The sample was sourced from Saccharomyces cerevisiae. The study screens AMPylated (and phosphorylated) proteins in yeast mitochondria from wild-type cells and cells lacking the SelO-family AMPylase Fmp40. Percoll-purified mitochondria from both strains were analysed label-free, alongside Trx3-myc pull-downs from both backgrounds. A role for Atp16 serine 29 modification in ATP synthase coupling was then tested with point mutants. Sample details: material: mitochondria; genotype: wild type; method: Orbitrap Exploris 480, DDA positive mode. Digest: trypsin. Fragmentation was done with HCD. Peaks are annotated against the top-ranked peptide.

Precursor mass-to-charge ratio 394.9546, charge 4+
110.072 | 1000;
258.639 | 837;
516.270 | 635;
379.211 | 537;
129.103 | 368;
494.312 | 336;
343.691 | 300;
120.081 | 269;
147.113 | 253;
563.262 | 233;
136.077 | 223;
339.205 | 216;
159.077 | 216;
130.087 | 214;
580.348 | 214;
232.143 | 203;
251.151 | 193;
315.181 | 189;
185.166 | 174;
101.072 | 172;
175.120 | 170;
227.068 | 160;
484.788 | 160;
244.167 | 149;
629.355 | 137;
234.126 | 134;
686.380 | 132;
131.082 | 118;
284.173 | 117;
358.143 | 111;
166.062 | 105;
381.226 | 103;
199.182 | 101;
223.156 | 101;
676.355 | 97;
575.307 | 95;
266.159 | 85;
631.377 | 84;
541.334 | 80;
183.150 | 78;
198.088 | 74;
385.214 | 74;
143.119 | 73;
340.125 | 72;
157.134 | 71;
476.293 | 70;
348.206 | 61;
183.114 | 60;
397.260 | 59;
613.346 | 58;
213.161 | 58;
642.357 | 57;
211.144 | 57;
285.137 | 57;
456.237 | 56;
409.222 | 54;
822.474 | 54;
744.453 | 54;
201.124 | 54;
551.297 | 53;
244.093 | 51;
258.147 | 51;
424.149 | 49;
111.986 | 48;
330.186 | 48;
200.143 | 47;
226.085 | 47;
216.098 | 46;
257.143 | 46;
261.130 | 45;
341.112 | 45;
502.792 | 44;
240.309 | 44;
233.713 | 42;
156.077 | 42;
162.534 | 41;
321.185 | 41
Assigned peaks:
- y1 +K, 147.11
- y2 +H, 284.17
- y3 +L, 397.26
- y4 +P, 494.31
- y5 +H, 631.38
- y6 +L, 744.45
- y8++ +LM(+15.99), 502.79
- b2 +QD, 244.09
- y1-H2O, 129.10
- y1-NH3, 130.09
- y9-NH3++, 551.30
- b2-H2O, 226.09
- b2-NH3, 227.07
- b4-H2O, 340.13
- b4-NH3, 341.11
- a1, 101.07
- a2, 216.10
- int(LHP), 348.21
- imm. H, 110.07
Interpretation: QDGGTNLM(+15.99)LHPLHK (99%)
Precursor mass error: +4.1 ppm | Matched intensity: 29% | Bonds covered: 8 of 13 | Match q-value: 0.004 | Organism: Saccharomyces cerevisiae
Another precursor seems to contribute: TGLHFGR/2 at m/z 394.22, with b2 159.08, y1 175.12, y2 232.14, y3 379.21, b4 409.22, y4 516.27, y5 629.36, y6 686.38